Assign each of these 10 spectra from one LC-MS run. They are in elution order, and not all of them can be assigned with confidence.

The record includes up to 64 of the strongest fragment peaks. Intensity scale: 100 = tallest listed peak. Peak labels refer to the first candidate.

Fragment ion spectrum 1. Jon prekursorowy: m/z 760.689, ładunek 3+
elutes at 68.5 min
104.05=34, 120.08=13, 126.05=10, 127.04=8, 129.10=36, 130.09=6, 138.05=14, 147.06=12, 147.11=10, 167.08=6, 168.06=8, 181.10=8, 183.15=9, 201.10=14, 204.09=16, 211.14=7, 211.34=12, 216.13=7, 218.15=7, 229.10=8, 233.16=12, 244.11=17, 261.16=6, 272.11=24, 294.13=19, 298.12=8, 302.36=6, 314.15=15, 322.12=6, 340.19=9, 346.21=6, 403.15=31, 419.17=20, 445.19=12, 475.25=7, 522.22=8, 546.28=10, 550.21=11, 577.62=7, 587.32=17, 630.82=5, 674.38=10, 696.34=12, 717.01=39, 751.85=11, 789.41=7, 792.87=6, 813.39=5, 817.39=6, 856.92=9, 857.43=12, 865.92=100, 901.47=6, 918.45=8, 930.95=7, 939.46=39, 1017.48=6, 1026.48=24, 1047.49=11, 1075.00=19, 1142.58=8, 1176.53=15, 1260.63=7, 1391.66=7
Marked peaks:
y1 +K: 147.11
y2 +A: 218.15
y3 +Q: 346.21
y4 +E: 475.25
y5 +A: 546.28
y6 +K: 674.38
y7 +D: 789.41
y8 +E: 918.45
y9 +E: 1047.49
y10 +E: 1176.53
y12 +SK: 1391.66
y12++: 696.34
y14++ +IE: 817.39
y15++ +P: 865.92
y16++ +F: 939.46
y17++ +C[+71.0371]: 1026.48
y18++ +P: 1075.00
y18+++: 717.01
b2 +MP: 229.10
b3 +C[+71.0371]: 403.15
b4 +F: 550.21
y1-H2O: 129.10
y1-NH3: 130.09
y13-H2O++: 751.85
y15-H2O++: 856.92
y16-NH3++: 930.95
y17-H2O++: 1017.48
a2: 201.10
a4: 522.22
PI-CO internal: 183.15
PI internal: 211.14
SK internal: 216.13
PC[+71.0371]-CO internal: 244.11
PC[+71.0371] internal: 272.11
C[+71.0371]F-CO internal: 294.13
C[+71.0371]F internal: 322.12
PIE internal: 340.19
PC[+71.0371]F internal: 419.17
imm M: 104.05
imm F: 120.08
y15-H2O++ isotope: 857.43
Best match: MPC[+71.0371]FPIESKEEEDKAEQAK, 90%

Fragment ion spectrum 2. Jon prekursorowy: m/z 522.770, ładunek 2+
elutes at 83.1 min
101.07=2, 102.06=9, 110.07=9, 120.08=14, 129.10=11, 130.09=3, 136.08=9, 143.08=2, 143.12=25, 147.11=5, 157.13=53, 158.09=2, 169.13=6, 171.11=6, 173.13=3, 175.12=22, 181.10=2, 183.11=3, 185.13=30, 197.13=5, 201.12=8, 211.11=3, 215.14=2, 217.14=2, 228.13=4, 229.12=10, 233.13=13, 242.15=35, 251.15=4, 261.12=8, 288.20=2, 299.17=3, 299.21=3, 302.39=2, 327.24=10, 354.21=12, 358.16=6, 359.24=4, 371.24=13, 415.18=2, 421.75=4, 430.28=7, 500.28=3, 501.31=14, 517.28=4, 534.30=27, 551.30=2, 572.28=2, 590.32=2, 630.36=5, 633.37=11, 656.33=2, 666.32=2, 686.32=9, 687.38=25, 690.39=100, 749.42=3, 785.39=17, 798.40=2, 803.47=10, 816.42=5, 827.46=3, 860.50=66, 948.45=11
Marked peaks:
y1 +R: 175.12
y2 +L: 288.20
y3 +A: 359.24
y4 +A: 430.28
y5 +A: 501.31
y6 +E: 630.36
y7 +G: 687.38
y8 +E: 816.42
b2 +[+27.9949]-SL: 229.12
b3 +E: 358.16
b4 +G: 415.18
y1-NH3: 158.09
y8-H2O: 798.40
b2-H2O: 211.11
a2: 201.12
imm E: 102.06
Best match: [+27.9949]-SLEGEAAALR, 80%; alternatively S[+27.9949]LEGEAAALR, 10%
The site of the modification is ambiguous.

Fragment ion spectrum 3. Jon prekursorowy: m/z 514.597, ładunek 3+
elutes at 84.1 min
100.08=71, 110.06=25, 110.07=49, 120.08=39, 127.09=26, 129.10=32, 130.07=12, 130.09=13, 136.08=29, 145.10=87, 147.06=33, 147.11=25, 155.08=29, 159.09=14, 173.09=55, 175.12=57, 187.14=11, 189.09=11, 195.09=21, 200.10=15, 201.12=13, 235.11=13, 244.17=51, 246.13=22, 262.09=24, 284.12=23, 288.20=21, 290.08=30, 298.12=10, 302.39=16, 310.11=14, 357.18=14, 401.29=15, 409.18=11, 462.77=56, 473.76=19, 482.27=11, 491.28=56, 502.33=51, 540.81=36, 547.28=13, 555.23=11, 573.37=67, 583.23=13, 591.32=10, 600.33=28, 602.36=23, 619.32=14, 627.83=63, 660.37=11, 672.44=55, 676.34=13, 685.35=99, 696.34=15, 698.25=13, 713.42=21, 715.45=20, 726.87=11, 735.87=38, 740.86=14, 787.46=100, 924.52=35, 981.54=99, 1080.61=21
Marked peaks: -
Best match: unidentified

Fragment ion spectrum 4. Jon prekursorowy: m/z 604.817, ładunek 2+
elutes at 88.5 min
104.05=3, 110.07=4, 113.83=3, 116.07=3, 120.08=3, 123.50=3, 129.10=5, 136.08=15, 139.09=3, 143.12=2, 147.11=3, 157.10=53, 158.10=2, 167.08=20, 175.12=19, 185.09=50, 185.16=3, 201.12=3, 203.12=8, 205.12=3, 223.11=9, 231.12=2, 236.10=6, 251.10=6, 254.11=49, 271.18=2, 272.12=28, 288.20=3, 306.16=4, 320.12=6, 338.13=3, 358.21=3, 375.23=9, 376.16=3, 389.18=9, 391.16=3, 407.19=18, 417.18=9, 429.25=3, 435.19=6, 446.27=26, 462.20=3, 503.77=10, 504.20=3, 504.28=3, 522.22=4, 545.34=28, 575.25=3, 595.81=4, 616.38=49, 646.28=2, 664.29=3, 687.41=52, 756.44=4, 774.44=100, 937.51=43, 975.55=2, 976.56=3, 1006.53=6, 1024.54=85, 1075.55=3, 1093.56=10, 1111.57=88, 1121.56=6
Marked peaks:
y1 +R: 175.12
y2 +L: 288.20
y3 +S: 375.23
y4 +A: 446.27
y5 +V: 545.34
y6 +A: 616.38
y7 +A: 687.41
y8 +S: 774.44
y9 +Y: 937.51
y10 +S: 1024.54
y11 +S: 1111.57
b2 +PS: 185.09
b3 +S: 272.12
b4 +Y: 435.19
b5 +S: 522.22
b7 +AA: 664.29
y2-NH3: 271.18
y3-NH3: 358.21
y4-NH3: 429.25
y8-H2O: 756.44
y10-H2O: 1006.53
y10-H2O++: 503.77
y11-H2O: 1093.56
b2-H2O: 167.08
b3-H2O: 254.11
b4-H2O: 417.18
b6-H2O: 575.25
b7-H2O: 646.28
a2: 157.10
a4: 407.19
parent-H2O++: 595.81
SL internal: 201.12
SY-CO internal: 223.11
SY internal: 251.10
SSY-H2O internal: 320.12
SSY internal: 338.13
imm Y: 136.08
a2 isotope: 158.10
Best match: PSSYSAAVASLR, 99%

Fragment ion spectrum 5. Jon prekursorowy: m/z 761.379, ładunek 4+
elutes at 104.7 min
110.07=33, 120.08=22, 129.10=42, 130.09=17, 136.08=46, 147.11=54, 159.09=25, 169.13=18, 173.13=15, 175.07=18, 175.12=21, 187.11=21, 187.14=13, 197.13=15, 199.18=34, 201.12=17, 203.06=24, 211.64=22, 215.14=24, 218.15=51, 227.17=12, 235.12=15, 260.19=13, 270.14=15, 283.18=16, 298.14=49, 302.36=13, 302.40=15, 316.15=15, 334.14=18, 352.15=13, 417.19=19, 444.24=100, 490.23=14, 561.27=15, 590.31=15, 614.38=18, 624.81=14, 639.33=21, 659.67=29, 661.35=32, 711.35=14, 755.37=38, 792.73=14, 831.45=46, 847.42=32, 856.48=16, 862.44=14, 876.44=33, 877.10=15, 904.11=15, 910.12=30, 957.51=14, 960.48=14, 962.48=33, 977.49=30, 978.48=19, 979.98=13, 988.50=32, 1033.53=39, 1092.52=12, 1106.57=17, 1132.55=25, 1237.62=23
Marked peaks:
y1 +K: 147.11
y2 +A: 218.15
y4 +PE: 444.24
y8: 856.48
y9 +T: 957.51
y16++: 847.42
y19++ +PGK: 988.50
y23+++: 792.73
b2 +DS: 203.06
b3 +I: 316.15
b4 +T: 417.19
y1-H2O: 129.10
y1-NH3: 130.09
y2-NH3: 201.12
y12-NH3++: 624.81
y19-NH3++: 979.98
b3-H2O: 298.14
a2: 175.07
PGK internal: 283.18
TSY-H2O internal: 334.14
TSY internal: 352.15
imm H: 110.07
imm Y: 136.08
Best match: DSITSYLTGEPGKIEAN[+0.9840]GNHTAEVIPEAK, 65%; alternatively DSITSYLTGEPGKIEANGN[+0.9840]HTAEVIPEAK, 15%
The site of the modification is ambiguous.

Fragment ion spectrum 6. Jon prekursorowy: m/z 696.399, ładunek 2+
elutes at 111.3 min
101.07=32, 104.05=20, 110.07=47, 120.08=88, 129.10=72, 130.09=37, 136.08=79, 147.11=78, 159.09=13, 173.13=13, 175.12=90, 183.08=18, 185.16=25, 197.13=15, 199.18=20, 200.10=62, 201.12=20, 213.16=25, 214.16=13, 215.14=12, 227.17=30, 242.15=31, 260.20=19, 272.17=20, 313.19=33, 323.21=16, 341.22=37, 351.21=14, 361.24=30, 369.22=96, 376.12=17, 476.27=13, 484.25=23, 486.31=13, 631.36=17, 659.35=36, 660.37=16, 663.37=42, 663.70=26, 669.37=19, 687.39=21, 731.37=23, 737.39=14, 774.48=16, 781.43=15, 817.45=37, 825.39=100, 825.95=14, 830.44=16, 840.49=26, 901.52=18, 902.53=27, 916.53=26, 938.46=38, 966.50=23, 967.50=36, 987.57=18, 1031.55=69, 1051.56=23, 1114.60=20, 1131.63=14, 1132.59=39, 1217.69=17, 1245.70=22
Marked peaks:
y1 +K: 147.11
y2 +L: 260.20
y3 +T: 361.24
y4 +D: 476.27
b5: 631.36
b7 +SV: 817.45
b8 +V: 916.53
b9 +D: 1031.55
b10 +T: 1132.59
b11 +L: 1245.70
y1-H2O: 129.10
y1-NH3: 130.09
b10-H2O: 1114.60
a11: 1217.69
parent-H2O++: 687.39
imm Y: 136.08
Best match: [+27.9949]-RLGYISVVDTLK, 30%; alternatively RLGYIS[+27.9949]VVDTLK, 15%
The site of the modification is ambiguous.

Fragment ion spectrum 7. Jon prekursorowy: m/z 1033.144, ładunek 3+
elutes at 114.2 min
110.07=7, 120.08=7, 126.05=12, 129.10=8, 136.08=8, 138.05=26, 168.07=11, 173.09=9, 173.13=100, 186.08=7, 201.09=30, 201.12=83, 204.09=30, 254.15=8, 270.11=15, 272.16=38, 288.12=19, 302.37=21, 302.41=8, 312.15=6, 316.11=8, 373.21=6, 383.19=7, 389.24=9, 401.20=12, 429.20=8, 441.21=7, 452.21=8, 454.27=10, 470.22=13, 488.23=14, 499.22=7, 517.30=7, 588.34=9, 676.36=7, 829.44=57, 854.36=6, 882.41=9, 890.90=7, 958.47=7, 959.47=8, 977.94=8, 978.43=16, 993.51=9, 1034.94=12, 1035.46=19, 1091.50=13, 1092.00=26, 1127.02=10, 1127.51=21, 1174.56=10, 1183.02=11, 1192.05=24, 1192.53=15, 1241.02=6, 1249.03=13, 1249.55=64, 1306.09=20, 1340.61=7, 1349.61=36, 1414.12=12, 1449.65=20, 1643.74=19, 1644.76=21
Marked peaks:
y3 +LEK: 389.24
y4 +Q: 517.30
y5 +A: 588.34
y8 +PGS: 829.44
y9 +E: 958.47
y11 +SE: 1174.56
y16: 1643.74
y17++ +H: 890.90
y18++ +C[+71.0371]: 977.94
y19++ +N: 1034.94
y20++ +L: 1091.50
y21++ +A: 1127.02
y23++ +DE: 1249.03
b2 +SL: 201.12
b3 +A: 272.16
b4 +E: 401.20
b5 +S: 488.23
y1-H2O: 129.10
y17-NH3++: 882.41
y22-NH3++: 1183.02
y25-NH3++: 1340.61
b3-H2O: 254.15
b4-H2O: 383.19
b5-H2O: 470.22
a2: 173.13
a4: 373.21
AE-CO internal: 173.09
AE internal: 201.09
AES-H2O internal: 270.11
AES internal: 288.12
DEA internal: 316.11
IDEA internal: 429.20
PGSAQ internal: 441.21
imm H: 110.07
y9 isotope: 959.47
y18++ isotope: 978.43
y19++ isotope: 1035.46
y20++ isotope: 1092.00
y21++ isotope: 1127.51
y16 isotope: 1644.76
Best match: SLAESIDEALNC[+71.0371]HPSGPMSEEPGSAQLEK, 90%

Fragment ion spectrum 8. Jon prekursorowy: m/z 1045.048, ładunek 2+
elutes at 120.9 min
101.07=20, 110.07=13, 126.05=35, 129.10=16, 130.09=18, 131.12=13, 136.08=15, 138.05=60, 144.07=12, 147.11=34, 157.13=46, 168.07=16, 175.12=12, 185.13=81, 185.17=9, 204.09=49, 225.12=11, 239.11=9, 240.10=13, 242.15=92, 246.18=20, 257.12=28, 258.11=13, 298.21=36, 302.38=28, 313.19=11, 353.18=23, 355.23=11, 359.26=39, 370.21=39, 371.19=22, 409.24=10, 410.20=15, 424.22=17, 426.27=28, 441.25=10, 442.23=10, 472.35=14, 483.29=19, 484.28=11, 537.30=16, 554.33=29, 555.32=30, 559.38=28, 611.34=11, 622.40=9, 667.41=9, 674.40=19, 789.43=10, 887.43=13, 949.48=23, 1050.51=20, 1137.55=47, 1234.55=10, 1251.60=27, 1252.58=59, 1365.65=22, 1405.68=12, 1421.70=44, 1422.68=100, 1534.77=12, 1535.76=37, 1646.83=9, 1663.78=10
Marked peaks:
y1 +K: 147.11
y2 +V: 246.18
y3 +L: 359.26
y4 +I: 472.35
y5 +S: 559.38
y6 +D: 674.40
y7 +D: 789.43
y9 +TC[+57.0215]: 1050.51
y10 +S: 1137.55
y11 +N[+0.9840]: 1252.58
y12 +L: 1365.65
y13 +G: 1422.68
y14 +L: 1535.76
b2 +AI: 185.13
b3 +L: 298.21
b4 +Q: 426.27
b5 +Q: 554.33
b6 +L: 667.41
y1-H2O: 129.10
y1-NH3: 130.09
y11-H2O: 1234.55
y16-H2O++: 887.43
b4-NH3: 409.24
b5-NH3: 537.30
a2: 157.13
LQ internal: 242.15
QQ internal: 257.12
ILQ internal: 355.23
LQQ internal: 370.21
ILQQ internal: 483.29
imm Q: 101.07
Best match: AILQQLGLN[+0.9840]STC[+57.0215]DDSILVK, 99%

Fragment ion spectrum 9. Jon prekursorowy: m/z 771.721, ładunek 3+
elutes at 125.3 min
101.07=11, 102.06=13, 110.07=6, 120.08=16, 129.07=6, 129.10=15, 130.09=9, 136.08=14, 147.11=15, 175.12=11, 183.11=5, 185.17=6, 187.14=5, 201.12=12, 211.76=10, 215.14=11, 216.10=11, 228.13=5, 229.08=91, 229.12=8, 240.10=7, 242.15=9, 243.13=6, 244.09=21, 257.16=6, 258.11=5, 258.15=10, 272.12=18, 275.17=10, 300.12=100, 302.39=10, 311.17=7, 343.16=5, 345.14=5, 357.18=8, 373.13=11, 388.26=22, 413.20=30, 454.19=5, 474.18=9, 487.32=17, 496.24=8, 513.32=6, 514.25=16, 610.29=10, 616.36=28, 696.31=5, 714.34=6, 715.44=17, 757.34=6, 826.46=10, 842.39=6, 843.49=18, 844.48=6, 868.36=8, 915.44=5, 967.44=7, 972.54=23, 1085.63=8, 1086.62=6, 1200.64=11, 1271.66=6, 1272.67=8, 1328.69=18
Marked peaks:
y1 +K: 147.11
y2 +Q: 275.17
y3 +L: 388.26
y4 +V: 487.32
y5 +E: 616.36
y6 +V: 715.44
y7 +Q: 843.49
y8 +E: 972.54
y9 +L: 1085.63
y10 +D: 1200.64
y11 +A: 1271.66
y12 +G: 1328.69
b2 +[+27.9949]-EA: 229.08
b3 +A: 300.12
b4 +L: 413.20
b5 +T: 514.25
b7 +NE: 757.34
y1-H2O: 129.10
y1-NH3: 130.09
y2-H2O: 257.16
y2-NH3: 258.15
y7-NH3: 826.46
b5-H2O: 496.24
b6-H2O: 610.29
b8-H2O: 868.36
b9-H2O: 967.44
a3: 272.12
GA internal: 129.07
LT-CO internal: 187.14
EV-CO internal: 201.12
LT internal: 215.14
TN internal: 216.10
QV internal: 228.13
EV internal: 229.12
EQ-H2O internal: 240.10
LQ internal: 242.15
LE internal: 243.13
NE internal: 244.09
EQ internal: 258.11
VGAD internal: 343.16
TNE internal: 345.14
EQV internal: 357.18
NEE internal: 373.13
TNEE internal: 474.18
imm Q: 101.07
imm E: 102.06
y7 isotope: 844.48
y9 isotope: 1086.62
y11 isotope: 1272.67
Best match: [+27.9949]-EAALTNEEVGADLEQVEVLQK, 90%

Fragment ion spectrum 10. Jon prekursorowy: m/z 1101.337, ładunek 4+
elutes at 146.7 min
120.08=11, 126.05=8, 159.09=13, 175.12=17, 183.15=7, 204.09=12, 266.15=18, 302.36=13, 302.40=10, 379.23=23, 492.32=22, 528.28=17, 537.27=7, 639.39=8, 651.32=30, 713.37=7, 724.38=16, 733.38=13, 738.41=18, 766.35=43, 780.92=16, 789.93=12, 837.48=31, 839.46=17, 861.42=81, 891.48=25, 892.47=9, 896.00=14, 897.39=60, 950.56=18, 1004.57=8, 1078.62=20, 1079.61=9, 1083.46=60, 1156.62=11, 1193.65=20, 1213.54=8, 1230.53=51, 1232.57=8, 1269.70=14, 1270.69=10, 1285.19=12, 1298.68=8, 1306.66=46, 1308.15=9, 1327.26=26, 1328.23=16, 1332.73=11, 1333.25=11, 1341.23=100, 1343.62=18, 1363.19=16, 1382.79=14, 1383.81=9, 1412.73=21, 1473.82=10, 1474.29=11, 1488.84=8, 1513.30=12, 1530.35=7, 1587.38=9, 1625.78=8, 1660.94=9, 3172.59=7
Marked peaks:
y1 +R: 175.12
y4 +SFQ: 537.27
y5 +N: 651.32
y6 +D: 766.35
y7 +M: 897.39
y8 +W: 1083.46
y9 +F: 1230.53
y10 +I: 1343.62
y14++: 861.42
y22++: 1306.66
y23++ +L: 1363.19
y24++ +V: 1412.73
b4: 528.28
b6 +PI: 738.41
b7 +V: 837.48
b8 +L: 950.56
b9 +Q: 1078.62
b10 +N[+0.9840]: 1193.65
b13++ +GQS: 733.38
b14++ +L: 789.93
b15++ +V: 839.46
b16++ +L: 896.00
b24++: 1341.23
b27++ +PPA: 1473.82
b28++ +I: 1530.35
b13-H2O++: 724.38
b14-H2O++: 780.92
b24-NH3++: 1332.73
PPA internal: 266.15
LPPA internal: 379.23
PPAII internal: 492.32
PPAIIF internal: 639.39
imm F: 120.08
imm W: 159.09
b9 isotope: 1079.61
b24-NH3++ isotope: 1333.25
Best match: ERLEPIVLQN[+0.9840]GQSLVLPC[+57.0215]RPPIGLPPAIIFWMDNSFQR, 90%; alternatively ERLEPIVLQ[+0.9840]NGQSLVLPC[+57.0215]RPPIGLPPAIIFWMDNSFQR, 5%
The site of the modification is ambiguous.

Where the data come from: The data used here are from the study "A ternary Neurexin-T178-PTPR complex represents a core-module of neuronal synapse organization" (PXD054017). Organisms in this study: Mus musculus and Rattus norvegicus. Experimental condition: material: brain membrane fraction; treatment: none (input membranes); method: Q Exactive HF-X, HCD top25. The proteins were cleaved with trypsin. Fragmentation was done with HCD.